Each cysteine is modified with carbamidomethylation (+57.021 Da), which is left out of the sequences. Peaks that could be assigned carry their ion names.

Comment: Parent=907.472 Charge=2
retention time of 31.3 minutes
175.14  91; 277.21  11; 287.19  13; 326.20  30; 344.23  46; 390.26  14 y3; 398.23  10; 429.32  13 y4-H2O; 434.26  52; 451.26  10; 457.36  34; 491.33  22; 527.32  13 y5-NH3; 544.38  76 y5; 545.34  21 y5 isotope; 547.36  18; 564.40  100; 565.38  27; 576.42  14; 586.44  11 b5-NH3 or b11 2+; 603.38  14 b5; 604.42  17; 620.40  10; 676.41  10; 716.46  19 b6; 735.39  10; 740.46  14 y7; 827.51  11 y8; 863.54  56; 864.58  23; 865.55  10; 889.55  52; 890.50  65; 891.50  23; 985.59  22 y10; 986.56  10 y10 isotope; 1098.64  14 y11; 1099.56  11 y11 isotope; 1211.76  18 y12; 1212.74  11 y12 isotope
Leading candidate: KEDMVIISASPVPGNEK (0.99)
Modifications: none | Molecular formula: C78H132N20O27S | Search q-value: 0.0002

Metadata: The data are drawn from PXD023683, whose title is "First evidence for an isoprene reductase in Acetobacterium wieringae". Sample conditions: organism: enrichment culture (Acetobacterium wieringae and Comamonas sp.); material: cells; medium: H2/bicarbonate minimal medium; treatment: isoprene; time: 10 days. Enzymatic digestion was performed using trypsin. The spectra come from Orbitrap Fusion Lumos, and fragmentation was by HCD. Low-resolution MS/MS; allow 0.5 m/z on fragment masses.